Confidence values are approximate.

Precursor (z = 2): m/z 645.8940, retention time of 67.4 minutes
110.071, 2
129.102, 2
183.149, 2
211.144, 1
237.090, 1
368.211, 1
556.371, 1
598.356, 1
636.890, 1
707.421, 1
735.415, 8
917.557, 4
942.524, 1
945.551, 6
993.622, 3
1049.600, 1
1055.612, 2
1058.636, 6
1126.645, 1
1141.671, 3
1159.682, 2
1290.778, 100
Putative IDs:
* KLQEVHPLLTL (0.99)
Elemental formula: C60H103N15O16
Precursor mass error: +2.1 ppm
Explained intensity: 91%
Bonds covered: 6 of 10
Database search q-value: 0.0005
From protein: MAU2 chromatid cohesion factor homolog (MAU2, Q9Y6X3)
Measured neutral mass: 1289.773 Da
Peak identities: 110.07 is imm. H; 368.21 is b6++; 556.37 is y5+; 598.36 is b5+; 636.89 is precursor-H2O++; 707.42 is a6+; 735.42 is b6+; 917.56 is a8+; 945.55 is b8+; 1049.60 is y9+; 1058.64 is b9+; 1141.67 is b10-H2O+; 1159.68 is b10+; 1290.78 is precursor+

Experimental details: Organism: Homo sapiens. The sample: run type: fraction series; strain: SK-N-MC expressing HLA-A*02:01; material: cells; health: Ewing sarcoma; treatment: untreated; extract: HLA class I peptides (bb7.2 immunoprecipitation); fraction: 9. Prep note: protease digestion skipped. Instrument of acquisition: Orbitrap Fusion.